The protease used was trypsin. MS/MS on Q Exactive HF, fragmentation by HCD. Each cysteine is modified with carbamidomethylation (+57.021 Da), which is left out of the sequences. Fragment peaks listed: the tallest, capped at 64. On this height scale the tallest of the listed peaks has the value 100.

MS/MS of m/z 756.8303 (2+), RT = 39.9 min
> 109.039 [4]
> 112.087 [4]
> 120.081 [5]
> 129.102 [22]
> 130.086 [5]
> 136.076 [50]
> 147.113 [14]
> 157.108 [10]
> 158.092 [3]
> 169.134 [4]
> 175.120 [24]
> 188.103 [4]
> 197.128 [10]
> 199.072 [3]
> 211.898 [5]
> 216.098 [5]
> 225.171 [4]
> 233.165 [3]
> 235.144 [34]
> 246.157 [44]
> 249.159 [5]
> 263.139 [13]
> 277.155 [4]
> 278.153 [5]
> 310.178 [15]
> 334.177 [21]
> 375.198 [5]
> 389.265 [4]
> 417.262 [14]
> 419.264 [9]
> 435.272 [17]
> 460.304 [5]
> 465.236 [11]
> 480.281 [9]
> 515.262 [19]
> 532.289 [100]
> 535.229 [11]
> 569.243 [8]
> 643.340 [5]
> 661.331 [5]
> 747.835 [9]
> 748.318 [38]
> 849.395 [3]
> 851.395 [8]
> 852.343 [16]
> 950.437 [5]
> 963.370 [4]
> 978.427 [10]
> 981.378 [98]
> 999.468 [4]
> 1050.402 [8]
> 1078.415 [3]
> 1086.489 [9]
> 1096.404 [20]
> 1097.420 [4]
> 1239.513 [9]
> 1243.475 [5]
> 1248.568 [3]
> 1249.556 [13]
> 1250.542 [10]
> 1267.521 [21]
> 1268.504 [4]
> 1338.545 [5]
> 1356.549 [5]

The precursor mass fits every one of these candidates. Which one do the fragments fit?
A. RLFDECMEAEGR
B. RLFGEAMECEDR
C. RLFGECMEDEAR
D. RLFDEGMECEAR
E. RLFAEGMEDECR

Candidate D, RLFDEGMECEAR. Matched b and y fragment ions: 10 for A, 6 for B, 9 for C, 16 for D and 6 for E.

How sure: firm
Marked peaks: 532.29 b4 | 981.38 y8 | 246.16 y2 | 748.32 precursor-NH3^2+ | 175.12 y1 | 1267.52 b10 | 1096.40 y9 | 515.26 b4-NH3 | 852.34 y7 | 417.26 b3 | 535.23 y4 | 978.43 b8 | 157.11 y1-H2O | 747.84 precursor-H2O^2+ | 1239.51 a10 | 1243.48 y10 | 661.33 b5 | 1356.55 y11 | 1338.55 b11 | 950.44 a8 | 120.08 F immonium | 375.20 y3 | 963.37 y8-H2O | 389.27 a3 | 112.09 R-NH3 immonium | 158.09 y1-NH3 | 849.40 b7